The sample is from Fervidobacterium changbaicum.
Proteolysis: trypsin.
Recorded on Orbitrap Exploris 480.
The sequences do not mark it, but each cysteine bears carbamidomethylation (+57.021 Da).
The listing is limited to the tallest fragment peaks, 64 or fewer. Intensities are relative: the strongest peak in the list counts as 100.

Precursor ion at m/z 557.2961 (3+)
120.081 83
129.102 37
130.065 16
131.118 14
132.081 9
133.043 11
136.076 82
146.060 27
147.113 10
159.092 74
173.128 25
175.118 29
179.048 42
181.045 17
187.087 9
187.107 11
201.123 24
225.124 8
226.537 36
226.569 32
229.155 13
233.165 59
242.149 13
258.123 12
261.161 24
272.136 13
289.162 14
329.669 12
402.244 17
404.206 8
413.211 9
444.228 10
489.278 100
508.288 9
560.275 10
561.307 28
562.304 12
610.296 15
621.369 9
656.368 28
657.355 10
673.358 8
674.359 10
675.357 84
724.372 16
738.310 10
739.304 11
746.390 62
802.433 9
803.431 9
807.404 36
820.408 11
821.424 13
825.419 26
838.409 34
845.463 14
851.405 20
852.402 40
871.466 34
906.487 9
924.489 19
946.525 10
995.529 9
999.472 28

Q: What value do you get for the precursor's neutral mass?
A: From (m/z − 1.00728) × 3 we get 1668.866 Da.

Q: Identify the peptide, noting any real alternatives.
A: KATM[Oxidation]IYTVAWSINR
Confidence: 99%

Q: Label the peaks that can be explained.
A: 136.076 immonium Y; 159.092 immonium W; 173.128 internal TV-CO; 175.118 y1; 201.123 internal TV; 258.123 internal AW; 272.136 y2-NH3; 289.162 y2; 329.669 y5-NH3++; 402.244 y3; 404.206 b7-H2O++; 413.211 b7++; 489.278 y4; 561.307 b5; 657.355 y5-H2O; 675.357 y5; 724.372 b6; 746.390 y6; 807.404 b7-H2O; 825.419 b7; 845.463 y7; 906.487 b8-H2O; 924.489 b8; 946.525 y8; 995.529 b9

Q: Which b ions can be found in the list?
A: b5, b6, b7, b8 and b9.